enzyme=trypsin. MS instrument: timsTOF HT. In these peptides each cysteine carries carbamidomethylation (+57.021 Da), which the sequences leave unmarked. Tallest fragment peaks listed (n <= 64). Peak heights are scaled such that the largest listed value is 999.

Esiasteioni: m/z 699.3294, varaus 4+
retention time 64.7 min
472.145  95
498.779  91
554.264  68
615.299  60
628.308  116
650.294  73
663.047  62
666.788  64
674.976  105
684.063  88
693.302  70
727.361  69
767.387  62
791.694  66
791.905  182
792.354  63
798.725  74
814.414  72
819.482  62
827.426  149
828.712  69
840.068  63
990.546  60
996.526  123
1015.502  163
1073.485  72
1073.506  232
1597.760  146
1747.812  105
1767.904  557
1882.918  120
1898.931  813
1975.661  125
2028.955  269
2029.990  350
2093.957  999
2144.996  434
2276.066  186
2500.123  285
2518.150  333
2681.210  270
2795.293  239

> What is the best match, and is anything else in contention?
LYQNMDMMNADISRDGVIVCHGVR 99%

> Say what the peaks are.
628.308 = y5 | 727.361 = y6 | 996.526 = y9 | 498.779 = y9^2 | 791.905 = y14^2 | 827.426 = y15^2 | 1767.904 = y16 | 1898.931 = y17 | 2029.990 = y18 | 1015.502 = y18^2 | 2144.996 = y19 | 2276.066 = y20 | 2518.150 = y22 | 840.068 = y22^3 | 2681.210 = y23 | 650.294 = b5 | 2500.123 = y22-H2O

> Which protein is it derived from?
Cyanophage baseplate Pam3 plug gp18 domain-containing protein (A0A6M4B9Y7, Pseudomonas phage), residues 27 to 50.

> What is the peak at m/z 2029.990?
It is y18 at m/z 2029.990: the last 18 residues (MMNADISRDGVIVCHGVR), charge 1+.

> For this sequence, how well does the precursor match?
Since the calculated m/z is 699.3278, the error works out to +2.4 ppm.

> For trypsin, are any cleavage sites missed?
1 skipped, after R14.